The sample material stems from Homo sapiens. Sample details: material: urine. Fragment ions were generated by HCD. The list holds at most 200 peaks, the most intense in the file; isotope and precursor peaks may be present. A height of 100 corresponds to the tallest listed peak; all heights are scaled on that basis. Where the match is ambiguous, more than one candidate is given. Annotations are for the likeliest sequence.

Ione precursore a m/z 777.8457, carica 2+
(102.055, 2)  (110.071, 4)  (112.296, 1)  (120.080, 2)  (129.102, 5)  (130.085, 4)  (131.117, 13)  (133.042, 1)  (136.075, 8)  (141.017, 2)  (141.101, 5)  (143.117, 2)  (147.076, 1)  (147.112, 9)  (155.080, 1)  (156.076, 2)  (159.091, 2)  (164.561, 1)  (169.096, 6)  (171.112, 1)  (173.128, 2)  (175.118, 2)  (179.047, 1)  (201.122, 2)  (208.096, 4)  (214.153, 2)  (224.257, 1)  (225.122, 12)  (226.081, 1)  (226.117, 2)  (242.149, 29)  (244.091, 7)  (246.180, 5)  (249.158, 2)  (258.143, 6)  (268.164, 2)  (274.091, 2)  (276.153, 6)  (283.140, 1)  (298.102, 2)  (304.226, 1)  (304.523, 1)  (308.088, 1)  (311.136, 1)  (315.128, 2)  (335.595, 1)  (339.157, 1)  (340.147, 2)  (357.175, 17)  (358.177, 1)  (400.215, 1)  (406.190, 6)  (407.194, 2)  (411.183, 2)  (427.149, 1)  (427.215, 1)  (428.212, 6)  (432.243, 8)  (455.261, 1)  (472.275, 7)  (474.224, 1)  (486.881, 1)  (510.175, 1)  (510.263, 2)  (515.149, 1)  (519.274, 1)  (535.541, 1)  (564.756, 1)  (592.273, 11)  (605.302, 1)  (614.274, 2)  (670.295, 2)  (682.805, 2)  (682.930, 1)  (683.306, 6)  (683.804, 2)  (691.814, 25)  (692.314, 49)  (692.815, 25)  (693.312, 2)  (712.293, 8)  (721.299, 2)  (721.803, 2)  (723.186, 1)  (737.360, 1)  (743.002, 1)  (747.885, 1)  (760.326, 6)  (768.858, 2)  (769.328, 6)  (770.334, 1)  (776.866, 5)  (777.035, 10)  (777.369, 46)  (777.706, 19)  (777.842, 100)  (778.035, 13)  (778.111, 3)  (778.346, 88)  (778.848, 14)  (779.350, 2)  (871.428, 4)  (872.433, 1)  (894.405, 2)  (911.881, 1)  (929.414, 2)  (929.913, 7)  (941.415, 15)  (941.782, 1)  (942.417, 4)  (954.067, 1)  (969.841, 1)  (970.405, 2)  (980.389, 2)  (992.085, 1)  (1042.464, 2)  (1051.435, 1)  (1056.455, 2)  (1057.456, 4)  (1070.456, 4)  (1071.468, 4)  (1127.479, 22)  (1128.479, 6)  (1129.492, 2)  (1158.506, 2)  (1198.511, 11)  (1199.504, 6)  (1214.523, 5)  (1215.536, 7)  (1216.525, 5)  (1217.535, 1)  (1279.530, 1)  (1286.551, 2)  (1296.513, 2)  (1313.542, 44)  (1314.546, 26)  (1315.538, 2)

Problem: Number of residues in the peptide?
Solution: 13 amino acid residues.

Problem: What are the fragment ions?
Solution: [(147.112, "y1+"), (276.153, "y2+"), (432.243, "y4+"), (592.273, "y5+"), (941.415, "y7+"), (1070.456, "y8+"), (1127.479, "y9+"), (1198.511, "y10+"), (1313.542, "y11+"), (721.299, "y12++"), (242.149, "b2+"), (357.175, "b3+"), (428.212, "b4+"), (614.274, "b6+"), (1279.530, "b11+"), (129.102, "y1-H2O+"), (130.085, "y1-NH3+"), (258.143, "y2-H2O+"), (1296.513, "y11-NH3+"), (712.293, "y12-H2O++"), (225.122, "b2-NH3+"), (340.147, "b3-NH3+"), (411.183, "b4-NH3+"), (214.153, "a2+"), (400.215, "a4+"), (769.328, "parent-NH3++"), (777.842, "parent++"), (244.091, "int(QD)"), (315.128, "int(QDA)"), (510.175, "int(YWC(+57.02))"), (102.055, "immonium E"), (133.042, "immonium C(cam)"), (136.075, "immonium Y"), (159.091, "immonium W"), (358.177, "b3+ isotope"), (721.803, "y12++ isotope"), (778.346, "parent++ isotope"), (778.848, "parent++ 2nd isotope"), (779.350, "parent++ 3rd isotope"), (942.417, "y7+ isotope"), (1071.468, "y8+ isotope"), (1128.479, "y9+ isotope"), (1199.504, "y10+ isotope"), (1314.546, "y11+ isotope"), (1315.538, "y11+ 2nd isotope")]

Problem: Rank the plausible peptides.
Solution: LQDAGEYWC(+57.02)GVEK
Estimated probability: 99%
Likely also present: GLPAGTYC(+57.02)DVISGDK, 2+, precursor 776.87. Ions: b2+ 171.112, b3+ 268.164, y4+ 406.190, y5+ 519.274, y9+ 1056.455, y11+ 1214.523